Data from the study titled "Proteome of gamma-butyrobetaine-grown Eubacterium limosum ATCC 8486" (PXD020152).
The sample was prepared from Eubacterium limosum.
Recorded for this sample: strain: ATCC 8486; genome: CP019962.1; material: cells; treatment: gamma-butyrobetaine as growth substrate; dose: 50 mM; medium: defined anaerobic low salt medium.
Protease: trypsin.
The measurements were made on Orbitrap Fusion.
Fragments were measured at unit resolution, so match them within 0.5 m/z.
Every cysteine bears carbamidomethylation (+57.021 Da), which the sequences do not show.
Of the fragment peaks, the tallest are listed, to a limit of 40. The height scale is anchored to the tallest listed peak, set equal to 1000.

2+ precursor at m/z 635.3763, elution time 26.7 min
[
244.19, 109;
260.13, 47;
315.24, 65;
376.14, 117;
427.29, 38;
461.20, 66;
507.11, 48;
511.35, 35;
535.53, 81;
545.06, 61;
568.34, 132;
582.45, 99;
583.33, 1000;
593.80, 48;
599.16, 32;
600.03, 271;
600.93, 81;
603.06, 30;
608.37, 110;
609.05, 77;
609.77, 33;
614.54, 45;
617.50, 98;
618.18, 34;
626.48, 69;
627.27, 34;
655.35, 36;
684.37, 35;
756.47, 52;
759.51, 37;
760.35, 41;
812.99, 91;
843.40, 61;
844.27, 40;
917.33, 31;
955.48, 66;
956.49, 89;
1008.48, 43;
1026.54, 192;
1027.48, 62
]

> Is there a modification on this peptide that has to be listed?
None.

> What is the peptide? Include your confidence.
TVLLSTSGPVAPK, 99%

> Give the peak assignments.
244.19 [y2] | 315.24 [y3] | 427.29 [b4] | 511.35 [y5] | 535.53 [y11^2+] | 568.34 [y6] | 626.48 [parent-H2O^2+] | 655.35 [y7] | 684.37 [b7-H2O] | 756.47 [y8] | 759.51 [b8] | 843.40 [y9] | 844.27 [y9 isotope] | 955.48 [b10] | 956.49 [y10] | 1008.48 [b11-H2O] | 1026.54 [b11] | 1027.48 [b11 isotope]

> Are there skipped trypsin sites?
No.

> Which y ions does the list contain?
y2, y3, y5, y6, y7, y8, y9, y10 and y11.

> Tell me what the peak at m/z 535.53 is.
m/z 535.53 is due to y11^2+, that is, the last 11 residues (LLSTSGPVAPK), charge 2+.